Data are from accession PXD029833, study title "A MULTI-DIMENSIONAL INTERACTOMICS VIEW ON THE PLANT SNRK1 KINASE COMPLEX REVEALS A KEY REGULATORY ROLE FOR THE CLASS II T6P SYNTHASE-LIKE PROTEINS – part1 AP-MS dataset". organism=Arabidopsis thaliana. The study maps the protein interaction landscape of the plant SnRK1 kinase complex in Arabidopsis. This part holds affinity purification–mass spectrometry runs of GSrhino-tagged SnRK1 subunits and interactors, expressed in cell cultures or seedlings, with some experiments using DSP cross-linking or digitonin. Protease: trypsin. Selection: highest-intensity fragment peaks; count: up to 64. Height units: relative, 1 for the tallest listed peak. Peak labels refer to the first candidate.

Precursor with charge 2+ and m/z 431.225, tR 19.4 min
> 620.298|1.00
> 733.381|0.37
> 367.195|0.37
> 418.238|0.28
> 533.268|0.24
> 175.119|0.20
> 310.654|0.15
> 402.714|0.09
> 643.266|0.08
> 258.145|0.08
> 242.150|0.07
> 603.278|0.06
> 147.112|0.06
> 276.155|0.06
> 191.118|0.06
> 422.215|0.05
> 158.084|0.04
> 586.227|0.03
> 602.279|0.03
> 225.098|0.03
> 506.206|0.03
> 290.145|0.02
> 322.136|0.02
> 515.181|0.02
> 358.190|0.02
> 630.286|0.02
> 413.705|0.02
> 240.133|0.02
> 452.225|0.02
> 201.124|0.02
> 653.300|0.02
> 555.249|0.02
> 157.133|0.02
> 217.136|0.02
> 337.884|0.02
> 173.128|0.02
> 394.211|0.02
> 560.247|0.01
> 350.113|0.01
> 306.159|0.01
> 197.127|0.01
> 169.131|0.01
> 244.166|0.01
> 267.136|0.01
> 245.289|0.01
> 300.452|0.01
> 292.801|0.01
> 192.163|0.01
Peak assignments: 173.128 = internal LS-CO, 175.119 = y1, 201.124 = internal LS, 242.150 = b3, 267.136 = y4²⁺, 290.145 = y2, 310.654 = y5²⁺, 358.190 = y6-H2O²⁺, 367.195 = y6²⁺, 402.714 = y7²⁺, 418.238 = y3, 422.215 = precursor-H2O²⁺, 533.268 = y4, 603.278 = y5-NH3, 620.298 = y5, 733.381 = y6
Suggested sequence: GALSDKDR
Assignment confidence: very high, 99%
Alternatives: none close
Chemical formula: C34H60N12O14 | Calculated monoisotopic mass: 860.4352 Da | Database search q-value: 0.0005 | Measured neutral mass: 860.435 Da | Order taken from the database: none